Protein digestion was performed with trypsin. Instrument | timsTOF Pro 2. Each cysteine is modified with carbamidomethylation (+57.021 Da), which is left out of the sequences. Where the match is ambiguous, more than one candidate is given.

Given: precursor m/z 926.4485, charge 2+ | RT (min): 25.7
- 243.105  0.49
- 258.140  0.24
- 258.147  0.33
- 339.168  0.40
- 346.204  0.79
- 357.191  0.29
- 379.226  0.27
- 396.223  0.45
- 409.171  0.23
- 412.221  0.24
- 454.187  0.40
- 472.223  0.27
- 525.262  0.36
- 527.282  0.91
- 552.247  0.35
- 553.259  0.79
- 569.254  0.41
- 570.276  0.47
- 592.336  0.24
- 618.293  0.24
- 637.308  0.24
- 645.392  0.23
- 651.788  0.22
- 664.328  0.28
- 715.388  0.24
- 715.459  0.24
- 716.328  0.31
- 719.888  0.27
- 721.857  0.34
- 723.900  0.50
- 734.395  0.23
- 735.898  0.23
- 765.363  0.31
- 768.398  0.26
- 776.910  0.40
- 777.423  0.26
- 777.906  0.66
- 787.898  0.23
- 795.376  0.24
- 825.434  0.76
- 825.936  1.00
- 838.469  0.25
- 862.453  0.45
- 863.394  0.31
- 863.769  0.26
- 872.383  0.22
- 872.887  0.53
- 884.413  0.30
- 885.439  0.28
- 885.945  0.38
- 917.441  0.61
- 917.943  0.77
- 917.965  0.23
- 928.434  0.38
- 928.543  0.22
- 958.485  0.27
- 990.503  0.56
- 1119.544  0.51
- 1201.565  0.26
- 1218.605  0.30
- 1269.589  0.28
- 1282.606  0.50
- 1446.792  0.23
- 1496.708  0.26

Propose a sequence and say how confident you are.
QNLDVYEQQVM(ox)AAAQK (99%)

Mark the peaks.
y3 = 346.20; b5-NH3 = 553.26; parent-NH3²⁺ = 917.94; parent-H2O²⁺ = 917.44; y9 = 990.50; y10 = 1119.54; y11 = 1282.61; b2 = 243.11; y8 = 862.45; b3-NH3 = 339.17; b4-NH3 = 454.19; y2-NH3 = 258.15; b6-NH3 = 716.33; y11-CH4SO = 1218.61; y13 = 1496.71; y6-NH3 = 618.29; y7 = 734.40

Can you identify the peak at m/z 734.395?
It is y7 at m/z 734.395: the last 7 residues (VMAAAQK), charge 1+.

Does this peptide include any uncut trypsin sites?
The peptide contains none.